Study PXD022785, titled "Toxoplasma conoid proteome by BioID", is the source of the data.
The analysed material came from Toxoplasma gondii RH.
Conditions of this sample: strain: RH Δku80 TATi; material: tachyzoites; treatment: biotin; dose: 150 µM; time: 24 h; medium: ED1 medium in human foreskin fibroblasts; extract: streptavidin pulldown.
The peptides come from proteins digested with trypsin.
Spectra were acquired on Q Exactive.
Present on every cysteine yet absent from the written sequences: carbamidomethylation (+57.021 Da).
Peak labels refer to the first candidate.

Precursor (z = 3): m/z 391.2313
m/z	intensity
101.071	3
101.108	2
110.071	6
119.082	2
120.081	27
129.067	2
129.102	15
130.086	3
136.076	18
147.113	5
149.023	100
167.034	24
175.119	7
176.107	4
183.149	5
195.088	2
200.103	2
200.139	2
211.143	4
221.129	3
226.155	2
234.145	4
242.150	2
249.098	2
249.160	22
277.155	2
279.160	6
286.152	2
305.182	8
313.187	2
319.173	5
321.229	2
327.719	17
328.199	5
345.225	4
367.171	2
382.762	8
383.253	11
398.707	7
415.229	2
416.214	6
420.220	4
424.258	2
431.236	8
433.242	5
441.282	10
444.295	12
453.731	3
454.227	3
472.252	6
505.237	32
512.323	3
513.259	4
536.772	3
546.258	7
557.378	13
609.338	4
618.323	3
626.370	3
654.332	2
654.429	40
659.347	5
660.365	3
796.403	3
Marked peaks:
| m/z | ion |
|---|---|
| 101.071 | imm. Q |
| 101.108 | a1 |
| 129.102 | y1-H2O |
| 130.086 | y1-NH3 |
| 147.113 | y1 |
| 200.139 | b2 |
| 234.145 | y2 |
| 305.182 | y3 |
| 328.199 | b3 |
| 415.229 | y4-H2O |
| 416.214 | y4-NH3 |
| 424.258 | b4-NH3 |
| 433.242 | y4 |
| 441.282 | b4 |
| 512.323 | b5 |
| 609.338 | b6-NH3 |
| 626.370 | b6 |
| 660.365 | y6 |
Hits:
- KAQLANIQASK, very likely, 90%
Modified residues: none | Molecular formula: C50H90N16O16 | Theoretical neutral mass: 1170.6721 Da | Cleavages seen: 9 of 10 | Source protein: T-complex protein 1 subunit gamma (BN1205_043850, B9Q045) | Protein positions: 22-32 | Measured neutral mass: 1170.672 Da
Apparently also in the isolation window: KPIVIGR (2+, m/z 391.77): y1 175.119, b2 226.155, y3 345.225, y4 444.295, y5 557.378, y6 654.429